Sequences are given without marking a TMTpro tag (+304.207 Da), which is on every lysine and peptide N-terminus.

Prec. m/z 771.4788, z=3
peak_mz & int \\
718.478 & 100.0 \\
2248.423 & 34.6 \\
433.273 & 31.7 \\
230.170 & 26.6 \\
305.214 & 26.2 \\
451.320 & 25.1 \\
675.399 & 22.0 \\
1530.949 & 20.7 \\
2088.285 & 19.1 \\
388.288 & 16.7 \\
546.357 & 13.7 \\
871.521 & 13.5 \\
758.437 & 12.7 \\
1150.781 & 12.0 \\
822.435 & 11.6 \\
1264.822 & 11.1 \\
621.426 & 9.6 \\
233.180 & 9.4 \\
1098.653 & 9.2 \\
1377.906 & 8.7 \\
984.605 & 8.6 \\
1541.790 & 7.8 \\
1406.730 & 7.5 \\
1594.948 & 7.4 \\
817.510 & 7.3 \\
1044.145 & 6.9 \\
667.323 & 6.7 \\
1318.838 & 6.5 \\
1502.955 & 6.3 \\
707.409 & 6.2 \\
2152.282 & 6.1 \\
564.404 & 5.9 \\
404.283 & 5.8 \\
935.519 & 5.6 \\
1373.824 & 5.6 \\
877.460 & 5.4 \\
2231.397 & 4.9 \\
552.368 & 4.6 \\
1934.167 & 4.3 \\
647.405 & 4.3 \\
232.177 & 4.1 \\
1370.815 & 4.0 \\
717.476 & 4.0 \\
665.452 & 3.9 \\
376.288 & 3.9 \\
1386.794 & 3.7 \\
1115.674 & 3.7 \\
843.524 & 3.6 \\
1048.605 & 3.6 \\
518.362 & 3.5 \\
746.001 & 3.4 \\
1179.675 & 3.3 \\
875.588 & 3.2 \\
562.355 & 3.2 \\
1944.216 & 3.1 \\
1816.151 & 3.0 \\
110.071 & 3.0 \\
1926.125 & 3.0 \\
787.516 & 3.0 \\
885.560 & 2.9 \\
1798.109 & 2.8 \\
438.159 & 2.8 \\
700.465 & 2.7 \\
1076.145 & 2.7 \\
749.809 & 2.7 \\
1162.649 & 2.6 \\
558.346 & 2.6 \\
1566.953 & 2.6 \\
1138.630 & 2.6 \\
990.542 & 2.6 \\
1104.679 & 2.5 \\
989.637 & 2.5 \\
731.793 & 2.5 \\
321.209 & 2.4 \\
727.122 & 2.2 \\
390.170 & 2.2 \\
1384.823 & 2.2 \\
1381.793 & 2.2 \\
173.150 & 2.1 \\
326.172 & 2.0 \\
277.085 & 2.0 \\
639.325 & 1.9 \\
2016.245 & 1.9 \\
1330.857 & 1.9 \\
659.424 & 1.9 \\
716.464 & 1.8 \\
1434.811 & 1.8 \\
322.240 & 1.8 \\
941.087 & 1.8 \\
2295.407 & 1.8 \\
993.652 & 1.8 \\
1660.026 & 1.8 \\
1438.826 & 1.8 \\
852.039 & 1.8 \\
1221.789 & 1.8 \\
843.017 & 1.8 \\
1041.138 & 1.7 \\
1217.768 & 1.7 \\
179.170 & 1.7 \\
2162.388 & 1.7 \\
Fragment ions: 305.214 is tag ion, 390.170 is int(LEM[Oxidation]), 433.273 is b1, 451.320 is y1, 518.362 is a2, 546.357 is b2, 564.404 is y2, 621.426 is y3, 647.405 is a3, 675.399 is b3, 700.465 is y4-H2O, 718.478 is y4, 746.001 is y8^2, 758.437 is b4-CH4SO, 822.435 is b4, 871.521 is b5-CH4SO, 935.519 is b5, 984.605 is b6-CH4SO, 1048.605 is b6, 1098.653 is b7-CH4SO, 1150.781 is y5, 1162.649 is b7, 1264.822 is y6, 1377.906 is y7, 1530.949 is b8-CH4SO, 1566.953 is a8, 1594.948 is b8, 1798.109 is b11-CH4SO, 1816.151 is y11-CH4SO
ID: QLEM[Oxidation]ILNKPGLK (prob. 0.99)
Calculated monoisotopic mass: 2311.4119 Da | Bonds covered: 11 of 11 | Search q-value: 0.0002 | Order taken from the database: none

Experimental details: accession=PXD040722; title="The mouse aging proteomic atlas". organism=Mus musculus. Sample details: strain: C57BL/6J; genotype: wild type; mixed in run: ages 6, 15, 24 and 30 months. The digesting enzyme was trypsin. Measurements were performed with Orbitrap Fusion Lumos as the instrument.